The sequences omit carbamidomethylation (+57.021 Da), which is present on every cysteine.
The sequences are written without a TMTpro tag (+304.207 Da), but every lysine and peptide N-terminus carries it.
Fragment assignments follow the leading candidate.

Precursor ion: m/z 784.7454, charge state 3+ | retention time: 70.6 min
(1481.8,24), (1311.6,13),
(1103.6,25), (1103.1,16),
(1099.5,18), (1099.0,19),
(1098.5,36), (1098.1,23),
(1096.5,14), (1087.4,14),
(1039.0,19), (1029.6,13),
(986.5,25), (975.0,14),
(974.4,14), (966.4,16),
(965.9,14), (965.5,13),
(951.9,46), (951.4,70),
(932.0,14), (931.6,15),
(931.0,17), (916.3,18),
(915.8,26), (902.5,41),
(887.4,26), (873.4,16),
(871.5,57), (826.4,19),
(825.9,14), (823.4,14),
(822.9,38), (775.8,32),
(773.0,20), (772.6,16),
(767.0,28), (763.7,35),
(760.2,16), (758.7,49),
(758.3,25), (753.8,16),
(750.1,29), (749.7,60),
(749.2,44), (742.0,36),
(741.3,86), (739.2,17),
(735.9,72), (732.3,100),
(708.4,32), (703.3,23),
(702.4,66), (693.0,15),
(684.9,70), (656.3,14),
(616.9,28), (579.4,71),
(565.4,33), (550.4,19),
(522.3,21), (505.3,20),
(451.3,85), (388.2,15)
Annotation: 451.3 (y1); 505.3 (y2-NH3); 522.3 (y2); 579.4 (y3); 656.3 (b9++); 684.9 (b10++); 708.4 (y4); 732.3 (b11-H2O++); 741.3 (b11++); 822.9 (b12++); 871.5 (y5); 887.4 (b13++); 915.8 (b14++); 951.4 (b15++); 966.4 (b6 or y6-H2O); 1311.6 (b9); 1481.8 (b11)
Proposed peptides:
- YAAQDLDTEGIYEGAK 0.99
PTMs: only the fixed ones
Chemical formula: C92[13C]14H164N20[15N]4O35
Theoretical neutral mass: 2351.2142 Da
Error: +0.1 ppm
Bond coverage: 7 of 15
Precursor neutral mass: 2351.214 Da
Order not fixed by the main ion series: Y1-E9

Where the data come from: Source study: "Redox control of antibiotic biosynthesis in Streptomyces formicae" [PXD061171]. Origin (species): Streptomyces formicae. Experimental condition: material: whole-cell biomass; medium: SFM agar; time: 5 days growth. The protease here was trypsin. MS2 spectra: CID, acquired on Orbitrap Eclipse. MS2 resolution: low (0.5 m/z tolerance).